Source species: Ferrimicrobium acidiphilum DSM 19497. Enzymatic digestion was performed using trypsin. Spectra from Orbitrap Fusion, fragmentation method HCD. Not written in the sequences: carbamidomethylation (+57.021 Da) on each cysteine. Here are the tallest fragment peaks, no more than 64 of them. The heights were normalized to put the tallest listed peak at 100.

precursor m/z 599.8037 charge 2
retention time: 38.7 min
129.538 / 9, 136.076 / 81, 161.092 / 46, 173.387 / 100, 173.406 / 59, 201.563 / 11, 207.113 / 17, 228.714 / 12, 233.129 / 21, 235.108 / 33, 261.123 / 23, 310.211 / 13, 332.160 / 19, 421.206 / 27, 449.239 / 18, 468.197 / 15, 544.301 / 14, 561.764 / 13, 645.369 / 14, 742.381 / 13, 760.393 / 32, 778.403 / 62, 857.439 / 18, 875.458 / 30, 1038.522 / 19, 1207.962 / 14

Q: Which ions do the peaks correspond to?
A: y2 +AA (161.092); y4 +PY (421.206); b2 +YA (235.108); b4 +LT (449.239); b7 +LTD (778.403); b8 +P (875.458); b9 +Y (1038.522); b6-H2O (645.369); b7-H2O (760.393); b8-H2O (857.439); a2 (207.113); int PY-CO (233.129); int PY (261.123); int PYA (332.160); imm Y (136.076)

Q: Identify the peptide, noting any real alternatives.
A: YALTLTDPYAA, 0.99

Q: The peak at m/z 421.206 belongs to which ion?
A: The peak at m/z 421.206 belongs to y4, i.e. the last 4 residues (PYAA), charge 1+.

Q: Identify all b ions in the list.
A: b2, b4, b7, b8 and b9.

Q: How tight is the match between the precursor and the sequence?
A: Calc. m/z 599.8032, error +0.9 ppm.